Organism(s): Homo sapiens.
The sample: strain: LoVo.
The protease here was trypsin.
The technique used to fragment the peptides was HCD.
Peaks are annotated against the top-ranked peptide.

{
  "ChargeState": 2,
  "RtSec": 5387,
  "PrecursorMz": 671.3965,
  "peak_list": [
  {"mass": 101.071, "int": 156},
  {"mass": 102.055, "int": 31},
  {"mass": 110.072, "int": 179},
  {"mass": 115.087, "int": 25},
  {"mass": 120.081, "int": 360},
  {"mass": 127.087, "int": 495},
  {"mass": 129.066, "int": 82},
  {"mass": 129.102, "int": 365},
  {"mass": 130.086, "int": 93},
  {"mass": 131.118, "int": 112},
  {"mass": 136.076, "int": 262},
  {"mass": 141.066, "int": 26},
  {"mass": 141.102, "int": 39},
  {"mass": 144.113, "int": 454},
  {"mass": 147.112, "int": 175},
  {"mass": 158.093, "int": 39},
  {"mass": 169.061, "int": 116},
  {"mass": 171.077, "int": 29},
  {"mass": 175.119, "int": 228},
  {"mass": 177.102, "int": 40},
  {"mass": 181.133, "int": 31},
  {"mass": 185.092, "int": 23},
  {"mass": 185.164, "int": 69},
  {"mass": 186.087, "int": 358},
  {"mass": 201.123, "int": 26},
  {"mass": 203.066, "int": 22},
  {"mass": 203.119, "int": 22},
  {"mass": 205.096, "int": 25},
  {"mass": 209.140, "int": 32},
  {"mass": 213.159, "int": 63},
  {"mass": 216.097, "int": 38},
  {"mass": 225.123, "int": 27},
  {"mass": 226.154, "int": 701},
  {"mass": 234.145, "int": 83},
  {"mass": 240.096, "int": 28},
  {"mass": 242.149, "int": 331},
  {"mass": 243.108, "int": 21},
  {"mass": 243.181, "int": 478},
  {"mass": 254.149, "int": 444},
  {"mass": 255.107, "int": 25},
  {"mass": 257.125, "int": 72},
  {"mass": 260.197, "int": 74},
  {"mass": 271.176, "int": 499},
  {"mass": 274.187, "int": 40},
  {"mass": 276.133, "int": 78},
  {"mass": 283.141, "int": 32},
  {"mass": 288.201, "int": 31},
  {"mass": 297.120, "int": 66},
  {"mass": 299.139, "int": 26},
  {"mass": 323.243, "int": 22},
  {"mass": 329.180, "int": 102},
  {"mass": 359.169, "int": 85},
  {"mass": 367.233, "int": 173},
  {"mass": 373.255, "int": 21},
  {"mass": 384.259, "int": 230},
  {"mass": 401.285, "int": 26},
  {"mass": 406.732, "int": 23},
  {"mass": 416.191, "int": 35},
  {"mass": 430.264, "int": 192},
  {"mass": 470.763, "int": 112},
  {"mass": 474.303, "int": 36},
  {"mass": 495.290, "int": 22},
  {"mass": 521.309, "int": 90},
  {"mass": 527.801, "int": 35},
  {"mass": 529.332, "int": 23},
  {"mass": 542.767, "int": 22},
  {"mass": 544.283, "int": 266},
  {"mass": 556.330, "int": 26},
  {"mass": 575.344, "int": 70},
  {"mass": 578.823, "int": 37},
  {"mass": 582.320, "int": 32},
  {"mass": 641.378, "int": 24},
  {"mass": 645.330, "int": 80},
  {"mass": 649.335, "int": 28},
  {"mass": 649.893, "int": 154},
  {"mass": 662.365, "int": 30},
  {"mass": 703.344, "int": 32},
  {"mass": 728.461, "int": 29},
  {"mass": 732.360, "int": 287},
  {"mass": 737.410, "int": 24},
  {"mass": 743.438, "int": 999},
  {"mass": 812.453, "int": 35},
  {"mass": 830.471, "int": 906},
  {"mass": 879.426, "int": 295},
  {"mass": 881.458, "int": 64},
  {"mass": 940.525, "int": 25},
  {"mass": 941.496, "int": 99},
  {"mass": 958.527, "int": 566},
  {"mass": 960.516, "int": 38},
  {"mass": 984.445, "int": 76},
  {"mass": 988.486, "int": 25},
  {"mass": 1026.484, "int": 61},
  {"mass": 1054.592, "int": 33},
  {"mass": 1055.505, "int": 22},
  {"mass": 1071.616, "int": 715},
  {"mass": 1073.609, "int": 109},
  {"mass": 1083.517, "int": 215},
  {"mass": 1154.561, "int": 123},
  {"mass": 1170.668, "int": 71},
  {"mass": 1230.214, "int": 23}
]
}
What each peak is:
175.119	y1
274.187	y2
373.255	y3
474.303	y4
575.344	y5
743.438	y7
830.471	y8
958.527	y9
1071.616	y10
271.176	b2
384.259	b3
158.093	y1-NH3
812.453	y8-H2O
406.732	y8-H2O^2+
940.525	y9-H2O
941.496	y9-NH3
470.763	y9-H2O^2+
1054.592	y10-NH3
527.801	y10-NH3^2+
254.149	b2-NH3
367.233	b3-NH3
495.290	b4-NH3
582.320	b5-NH3
144.113	a1
243.181	a2
185.092	internal-SP
185.164	internal-VL-CO
201.123	internal-TV
213.159	internal-VL
216.097	internal-QS
242.149	internal-LQ
329.180	internal-LQS
101.071	Q immonium
Ranking:
1. (carb)-KVLQSPATTVVR	95%
2. K(carb)VLQSPATTVVR	5%
The doubt is over which residue is modified.
Modifications: carbamylation on the N-terminus
Chemical formula: C58H104N18O18
Calculated monoisotopic mass: 1340.7776 Da
Mass error: +0.6 ppm
Share of listed intensity explained: 51%
Cleavages seen: 9 of 11
Species: Homo sapiens